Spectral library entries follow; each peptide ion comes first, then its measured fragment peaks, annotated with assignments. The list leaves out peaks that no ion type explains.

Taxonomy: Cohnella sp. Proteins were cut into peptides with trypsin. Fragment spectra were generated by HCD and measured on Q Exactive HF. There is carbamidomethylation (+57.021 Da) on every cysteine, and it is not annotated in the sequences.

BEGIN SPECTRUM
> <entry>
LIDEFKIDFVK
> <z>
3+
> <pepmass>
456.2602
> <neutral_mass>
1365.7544
102.06 30 <imm E> / 120.08 384 <imm F> / 129.10 597 <y1-H2O> / 130.09 334 <y1-NH3> / 147.11 607 <y1>
199.18 999 <a2> / 201.12 42 <int ID-CO> / 217.08 208 <int DE-CO> / 227.18 141 <b2> / 229.12 137 <int ID>
245.08 267 <int DE> / 246.18 98 <y2> / 249.13 22 <int EF-CO> / 263.10 27 <int DF> / 276.17 102 <int FK>
277.12 17 <int EF> / 342.20 24 <b3> / 357.21 17 <int KID> / 358.16 77 <int IDE> / 362.17 16 <int DFV>
375.23 35 <y6++> / 376.19 59 <int IDF> / 392.15 57 <int DEF> / 393.25 176 <y3> / 448.77 207 <y7++>
504.28 185 <y8-H2O++> / 508.28 151 <y4> / 513.29 64 <y8++> / 520.24 18 <int DEFK> / 561.80 29 <y9-H2O++>
562.29 58 <y9-NH3++> / 570.80 600 <y9++> / 603.35 66 <y5-H2O> / 618.33 21 <y10-H2O++> / 621.36 325 <y5>
627.34 331 <y10++> / 746.41 23 <b6> / 879.49 17 <y7-NH3> / 1025.57 59 <y8> / 1140.59 71 <y9>
END SPECTRUM
Confidence: firm

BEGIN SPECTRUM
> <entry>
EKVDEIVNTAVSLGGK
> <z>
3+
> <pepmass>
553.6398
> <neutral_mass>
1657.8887
102.06 290 <a1> / 129.10 999 <y1-H2O> / 130.09 250 <y1-NH3> / 147.11 412 <y1> / 186.12 121 <y2-H2O>
204.14 159 <y2> / 240.13 267 <b2-H2O> / 261.16 353 <y3> / 344.14 141 <int VDE> / 374.24 161 <y4>
414.73 187 <y9-H2O++> / 461.27 684 <y5> / 560.34 864 <y6> / 583.27 154 <b5-H2O> / 601.29 176 <b5>
631.38 560 <y7> / 696.36 404 <b6-H2O> / 714.37 507 <b6> / 732.43 303 <y8> / 813.44 129 <b7>
828.45 305 <y9-H2O> / 829.46 313 <y9-H2O iso1> / 846.47 519 <y9> / 928.51 136 <y10-NH3>
END SPECTRUM
Confidence: firm

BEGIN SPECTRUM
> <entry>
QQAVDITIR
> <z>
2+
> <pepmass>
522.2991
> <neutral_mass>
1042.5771
101.07 126 <a1> / 158.09 48 <y1-NH3> / 175.12 382 <y1> / 187.15 87 <int IT-CO> / 197.13 44 <int IT-H2O>
201.12 176 <int DI-CO> / 215.14 53 <int IT> / 229.12 119 <int DI> / 239.11 171 <b2-H2O> / 240.10 386 <b2-NH3>
257.12 68 <b2> / 288.20 64 <y2> / 310.15 55 <b3-H2O> / 311.14 355 <b3-NH3> / 389.25 198 <y3>
409.22 46 <b4-H2O> / 410.21 43 <b4-NH3> / 449.26 56 <y8-H2O++> / 502.34 334 <y4> / 513.29 999 <precursor-H2O++>
524.24 77 <b5-H2O> / 617.36 729 <y5> / 716.43 258 <y6> / 787.47 579 <y7>
END SPECTRUM
Confidence: firm